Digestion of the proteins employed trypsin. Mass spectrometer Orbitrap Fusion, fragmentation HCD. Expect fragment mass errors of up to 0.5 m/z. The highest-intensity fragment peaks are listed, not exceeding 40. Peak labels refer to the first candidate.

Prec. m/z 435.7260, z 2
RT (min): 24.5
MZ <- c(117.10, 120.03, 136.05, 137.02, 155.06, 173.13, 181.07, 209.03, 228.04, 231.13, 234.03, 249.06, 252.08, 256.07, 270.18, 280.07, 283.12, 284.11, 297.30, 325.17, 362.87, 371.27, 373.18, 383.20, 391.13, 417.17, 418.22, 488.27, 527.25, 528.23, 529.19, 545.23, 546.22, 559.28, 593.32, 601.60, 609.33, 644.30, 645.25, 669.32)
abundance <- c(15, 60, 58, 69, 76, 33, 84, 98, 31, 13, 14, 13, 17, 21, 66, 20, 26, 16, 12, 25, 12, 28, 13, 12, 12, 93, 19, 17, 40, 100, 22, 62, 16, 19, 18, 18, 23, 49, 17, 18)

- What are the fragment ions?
  120.03: immonium F
137.02: y1-H2O
155.06: y1
209.03: b2-H2O
252.08: y2-H2O
270.18: y2
371.27: y6^2
417.17: y3
418.22: y3 isotope
545.23: y4
546.22: y4 isotope
644.30: y5
645.25: y5 isotope

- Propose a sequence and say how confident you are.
  EPVQFDK[+8.0142] (0.99)

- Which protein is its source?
  Ribonucleoside-diphosphate reductase large chain 1 (RNR1, P21524), residues 11 to 17; number of other genes with the same peptide: 1.